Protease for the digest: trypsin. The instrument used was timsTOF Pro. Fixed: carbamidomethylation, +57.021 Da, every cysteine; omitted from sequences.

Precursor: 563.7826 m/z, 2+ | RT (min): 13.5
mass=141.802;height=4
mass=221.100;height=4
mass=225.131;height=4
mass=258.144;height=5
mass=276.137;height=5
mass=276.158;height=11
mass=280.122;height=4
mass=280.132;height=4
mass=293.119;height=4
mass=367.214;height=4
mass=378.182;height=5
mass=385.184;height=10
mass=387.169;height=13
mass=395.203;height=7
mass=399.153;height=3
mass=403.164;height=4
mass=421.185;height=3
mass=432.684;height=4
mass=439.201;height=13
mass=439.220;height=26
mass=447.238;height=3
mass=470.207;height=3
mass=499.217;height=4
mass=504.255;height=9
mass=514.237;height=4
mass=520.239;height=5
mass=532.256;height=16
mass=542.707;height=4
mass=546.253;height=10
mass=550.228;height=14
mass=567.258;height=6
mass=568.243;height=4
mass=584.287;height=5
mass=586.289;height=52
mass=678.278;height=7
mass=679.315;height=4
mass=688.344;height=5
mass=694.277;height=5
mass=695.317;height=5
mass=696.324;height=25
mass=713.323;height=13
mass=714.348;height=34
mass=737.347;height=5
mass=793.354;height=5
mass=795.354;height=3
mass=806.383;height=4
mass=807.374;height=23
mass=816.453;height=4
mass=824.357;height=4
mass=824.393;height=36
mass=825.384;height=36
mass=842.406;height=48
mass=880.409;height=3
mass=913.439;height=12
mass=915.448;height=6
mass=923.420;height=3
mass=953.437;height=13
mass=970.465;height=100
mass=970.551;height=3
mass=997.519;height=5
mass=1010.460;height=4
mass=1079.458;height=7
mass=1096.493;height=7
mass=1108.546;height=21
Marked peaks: 258.144 = y2-H2O+ | 276.137 = internal QF | 276.158 = y2+ | 385.184 = internal GAQQ | 395.203 = b5-H2O+ | 439.201 = internal QFY | 439.220 = y3+ | 567.258 = internal QQFY | 568.243 = internal QFYE | 586.289 = y4+ | 688.344 = b7+ | 714.348 = y5+ | 824.393 = y6-H2O+ | 825.384 = y6-NH3+ | 842.406 = y6+ | 913.439 = y7+ | 953.437 = y8-NH3+ | 970.465 = y8+
First choice: GVGAQQFYEK, very strong, 99%
Formula: C51H75N13O16 | Mass error: +4.6 ppm | Matched intensity: 58% | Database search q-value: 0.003